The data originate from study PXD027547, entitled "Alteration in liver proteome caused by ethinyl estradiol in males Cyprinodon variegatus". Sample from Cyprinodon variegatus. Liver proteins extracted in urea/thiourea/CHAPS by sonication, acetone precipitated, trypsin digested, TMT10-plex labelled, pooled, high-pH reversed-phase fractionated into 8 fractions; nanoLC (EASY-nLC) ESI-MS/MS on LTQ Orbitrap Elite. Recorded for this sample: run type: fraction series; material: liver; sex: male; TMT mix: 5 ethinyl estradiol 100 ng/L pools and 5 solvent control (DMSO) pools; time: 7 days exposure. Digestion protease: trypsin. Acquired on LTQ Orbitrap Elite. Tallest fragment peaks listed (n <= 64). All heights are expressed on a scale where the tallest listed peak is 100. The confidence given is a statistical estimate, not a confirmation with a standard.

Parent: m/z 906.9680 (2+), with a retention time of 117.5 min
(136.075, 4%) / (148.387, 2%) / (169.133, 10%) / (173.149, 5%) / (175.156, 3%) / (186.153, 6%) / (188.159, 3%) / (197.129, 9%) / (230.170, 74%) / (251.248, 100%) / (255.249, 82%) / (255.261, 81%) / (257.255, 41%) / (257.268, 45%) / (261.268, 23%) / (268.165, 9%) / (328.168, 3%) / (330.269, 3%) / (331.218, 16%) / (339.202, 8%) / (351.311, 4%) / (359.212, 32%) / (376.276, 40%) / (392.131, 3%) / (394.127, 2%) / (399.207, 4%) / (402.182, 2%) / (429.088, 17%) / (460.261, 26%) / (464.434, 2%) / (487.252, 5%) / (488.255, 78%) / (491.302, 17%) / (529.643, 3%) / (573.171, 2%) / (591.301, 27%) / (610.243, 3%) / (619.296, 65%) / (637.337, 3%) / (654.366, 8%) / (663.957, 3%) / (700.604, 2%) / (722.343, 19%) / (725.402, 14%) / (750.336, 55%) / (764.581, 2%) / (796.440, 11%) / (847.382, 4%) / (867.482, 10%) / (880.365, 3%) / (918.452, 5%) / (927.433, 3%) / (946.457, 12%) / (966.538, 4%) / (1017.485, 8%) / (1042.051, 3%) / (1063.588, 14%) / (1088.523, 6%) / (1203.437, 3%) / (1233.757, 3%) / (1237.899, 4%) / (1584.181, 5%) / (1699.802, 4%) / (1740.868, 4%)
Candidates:
1. (+229.16)-EEMMPVAAAYDK(+229.16), 0.99
Modified residues: a TMT 6/10/11-plex tag on the N-terminus and a TMT 6/10/11-plex tag on K12 | Share of listed intensity explained: 55% | Protein's organism: Cyprinodon variegatus | Measured neutral mass: 1811.921 Da
Interpreted peaks: 376.276 -> y1, 491.302 -> y2, 654.366 -> y3, 725.402 -> y4, 796.440 -> y5, 867.482 -> y6, 966.538 -> y7, 1063.588 -> y8, 359.212 -> b1, 488.255 -> b2, 619.296 -> b3, 750.336 -> b4, 847.382 -> b5, 946.457 -> b6, 1017.485 -> b7, 1088.523 -> b8, 637.337 -> y3-NH3, 331.218 -> a1, 460.261 -> a2, 591.301 -> a3, 722.343 -> a4, 169.133 -> int PV-CO, 197.129 -> int PV, 268.165 -> int PVA, 328.168 -> int MPV, 339.202 -> int PVAA, 392.131 -> int EMM, 399.207 -> int MPVA, 136.075 -> Imm-Y, 230.170 -> intact tag